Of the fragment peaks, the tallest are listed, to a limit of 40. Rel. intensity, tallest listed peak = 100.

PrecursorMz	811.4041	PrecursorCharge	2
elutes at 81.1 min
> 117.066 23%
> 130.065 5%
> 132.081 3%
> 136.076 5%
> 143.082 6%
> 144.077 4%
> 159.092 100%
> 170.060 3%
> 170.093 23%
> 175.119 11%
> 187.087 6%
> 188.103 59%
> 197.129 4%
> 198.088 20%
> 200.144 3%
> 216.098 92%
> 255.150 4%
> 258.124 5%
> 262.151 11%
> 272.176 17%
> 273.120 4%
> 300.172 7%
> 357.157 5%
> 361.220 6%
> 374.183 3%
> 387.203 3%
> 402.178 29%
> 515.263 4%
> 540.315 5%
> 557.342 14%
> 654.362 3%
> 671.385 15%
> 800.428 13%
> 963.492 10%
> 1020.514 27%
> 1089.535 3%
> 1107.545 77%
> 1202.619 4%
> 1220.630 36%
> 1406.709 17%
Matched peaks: y1+ +R = 175.119 | y2+ +S = 262.151 | y3+ +V = 361.220 | y5+ +PV = 557.342 | y6+ +N = 671.385 | y7+ +E = 800.428 | y8+ +Y = 963.492 | y9+ +G = 1020.514 | y10+ +S = 1107.545 | y11+ +L = 1220.630 | y12+ +W = 1406.709 | b2+ +[+57.0215]-SA = 216.098 | b3+ +W = 402.178 | b4+ +L = 515.263 | y5-NH3+ = 540.315 | y6-NH3+ = 654.362 | y10-H2O+ = 1089.535 | y11-H2O+ = 1202.619 | b2-H2O+ = 198.088 | a1+ = 117.066 | a2+ = 188.103 | a3+ = 374.183 | internal-PV = 197.129 | internal-AW = 258.124 | internal-WL-CO = 272.176 | internal-WL = 300.172 | internal-WLS = 387.203 | imm(Y) = 136.076 | imm(W) = 159.092
Putative peptide: [+57.0215]-SAWLSGYENPVVSR (70%); something else (30%)
Neutral mass: 1620.794 Da

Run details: Organism(s): Homo sapiens. Conditions of this sample: strain: Ishikawa; material: cells; treatment: anti-HA immunoprecipitation. enzyme=trypsin. These are HCD spectra acquired on LTQ Orbitrap Elite.